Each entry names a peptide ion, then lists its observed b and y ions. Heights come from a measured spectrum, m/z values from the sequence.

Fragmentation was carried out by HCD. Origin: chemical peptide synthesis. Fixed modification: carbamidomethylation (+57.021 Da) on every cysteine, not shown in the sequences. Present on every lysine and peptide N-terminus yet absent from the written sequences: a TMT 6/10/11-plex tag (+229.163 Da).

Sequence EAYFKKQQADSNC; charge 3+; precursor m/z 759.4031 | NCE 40
-----
> 179.0485	0.644 y1
> 293.0914	0.169 y2
> 359.2128	1.000 b1
> 380.1234	0.051 y3
> 430.2499	0.695 b2
> 549.3234	0.169 b5^2
> 593.3132	0.594 b3
> 727.9524	0.102 b6^2
> 740.3817	0.254 b4
> 791.9816	0.119 b7^2
> 856.0109	0.102 b8^2
> 949.0430	0.203 b10^2
> 959.4983	0.102 y12^2
> 992.5590	0.034 b11^2
> 1049.5804	0.051 b12^2
> 1097.6395	0.068 b5
> 1179.5625	0.068 y8
-----

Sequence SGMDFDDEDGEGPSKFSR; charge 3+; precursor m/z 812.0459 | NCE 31
-----
> 504.2954	0.308 y7^2
> 597.3275	1.000 y9^2
> 620.2911	0.231 b4
> 654.8409	0.154 y10^2
> 719.3622	0.385 y11^2
> 776.8757	0.308 y12^2
> 882.3865	0.231 b6
> 907.9233	0.231 y14^2
> 997.4135	0.308 b7
> 1130.5094	0.077 b17^2
> 1241.4829	0.385 b9
> 1427.5470	0.077 b11
-----

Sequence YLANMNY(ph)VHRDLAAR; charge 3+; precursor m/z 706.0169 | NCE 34
-----
> 175.1190	0.950 y1
> 246.1561	0.140 y2
> 317.1932	0.150 y3
> 351.2063	0.140 y6^2
> 393.2336	0.410 b1
> 419.7357	0.350 y7^2
> 430.2773	1.000 y4
> 469.2700	0.130 y8^2
> 506.3176	0.260 b2
> 545.3042	0.310 y5
> 577.3547	0.310 b3
> 590.7848	0.150 y9^2
> 647.8062	0.080 y10^2
> 691.3976	0.460 b4
> 701.4053	0.060 y6
> 708.3226	0.050 b9^2
> 713.3265	0.130 y11^2
> 770.3480	0.130 y12^2
> 786.3732	0.130 b10^2
> 805.8665	0.250 y13^2
> 822.4381	0.310 b5
> 838.4642	0.060 y7
> 843.8867	0.460 b11^2
> 862.4085	0.210 y14^2
> 900.4287	0.090 b12^2
> 935.9473	0.170 b13^2
> 936.4811	0.230 b6
> 971.4658	0.180 b14^2
> 1179.5107	0.060 b7
> 1278.5791	0.050 b8
-----

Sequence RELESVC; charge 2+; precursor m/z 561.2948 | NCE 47
-----
> 179.0485	1.000 y1
> 278.1169	0.090 y2
> 379.2239	0.470 b4^2
> 386.2713	0.110 b1
> 422.7399	0.210 b5^2
> 472.2741	0.020 b6^2
> 515.3139	0.070 b2
> 628.3979	0.060 b3
> 757.4406	0.200 b4
> 844.4726	0.080 b5
-----

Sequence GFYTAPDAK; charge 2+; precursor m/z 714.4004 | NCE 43
-----
> 287.1917	0.780 b1
> 330.1999	0.020 y4^2
> 376.2757	0.340 y1
> 434.2601	0.660 b2
> 447.3128	1.000 y2
> 562.3398	0.060 y3
> 597.3234	0.400 b3
> 659.3926	0.470 y4
> 698.3711	0.420 b4
> 730.4297	0.130 y5
> 769.4082	0.190 b5
> 831.4774	0.070 y6
> 981.4879	0.110 b7
> 994.5406	0.030 y7
> 1052.5250	0.010 b8
> 1141.6091	0.010 y8
-----

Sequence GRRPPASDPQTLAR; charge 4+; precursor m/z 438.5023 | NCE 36
-----
> 175.1190	0.160 y1
> 246.1561	0.120 y2
> 288.8504	0.020 b6^3
> 300.2006	0.030 b3^2
> 317.8611	0.030 b7^3
> 343.2032	0.020 y6^2
> 356.2033	1.000 b8^3
> 359.2401	0.160 y3
> 388.5543	0.030 b9^3
> 431.2405	0.020 b10^3
> 432.7719	0.020 b6^2
> 460.2878	0.360 y4
> 476.2879	0.060 b7^2
> 526.2968	0.040 b13^3
> 533.8014	0.650 b8^2
> 582.3278	0.060 b9^2
> 588.3464	0.080 y5
> 599.3939	0.010 b3
> 646.3571	0.040 b10^2
> 685.3992	0.090 y6
-----

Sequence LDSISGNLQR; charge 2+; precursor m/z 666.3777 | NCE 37
-----
> 175.1190	0.750 y1
> 303.1775	0.100 y2
> 343.2543	0.280 b1
> 416.2616	0.070 y3
> 458.2812	0.790 b2
> 495.2542	0.010 y9^2
> 530.3045	0.030 y4
> 545.3132	0.420 b3
> 587.3260	0.110 y5
> 658.3973	0.410 b4
> 674.3580	0.230 y6
> 745.4293	0.210 b5
> 787.4421	0.130 y7
> 802.4508	0.300 b6
> 874.4741	1.000 y8
> 916.4937	0.760 b7
> 989.5010	0.450 y9
> 1029.5778	0.210 b8
> 1157.6364	0.190 b9
-----

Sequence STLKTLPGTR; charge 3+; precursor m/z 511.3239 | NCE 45
-----
> 175.1190	1.000 y1
> 276.1666	0.050 y2
> 317.2022	0.230 b1
> 333.1881	0.060 y3
> 418.2499	0.330 b2
> 430.2408	0.580 y4
> 444.7996	0.460 b4^2
> 495.3234	0.540 b5^2
> 501.3189	0.040 y7^2
> 531.3340	0.190 b3
> 543.3250	0.160 y5
> 551.8654	0.210 b6^2
> 557.8609	0.040 y8^2
> 628.9026	0.040 b8^2
> 644.3726	0.190 y6
> 679.4264	0.080 b9^2
> 888.5919	0.020 b4
> 1001.6305	0.030 y7
-----

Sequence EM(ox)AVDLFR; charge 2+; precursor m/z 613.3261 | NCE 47
-----
> 175.1190	1.000 y1
> 322.1874	0.110 y2
> 359.2128	0.390 b1
> 434.2233	0.010 y7^2
> 435.2714	0.920 y3
> 506.2482	0.060 b2
> 550.2984	0.060 y4
> 577.2853	0.070 b3
> 649.3668	0.050 y5
> 676.3537	0.020 b4
> 720.4039	0.120 y6
> 791.3807	0.050 b5
-----

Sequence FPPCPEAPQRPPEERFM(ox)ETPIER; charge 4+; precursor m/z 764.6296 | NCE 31
-----
> 175.1190	0.500 y1
> 377.2386	0.833 b1
> 662.3217	0.667 y10^2
> 700.3495	1.000 y17^3
> 731.3748	0.333 b4
> 744.3887	0.167 y6
> 866.9376	0.500 b13^2
> 893.7599	0.667 y22^3
> 957.4702	0.500 b6
> 961.1332	0.333 b22^3
-----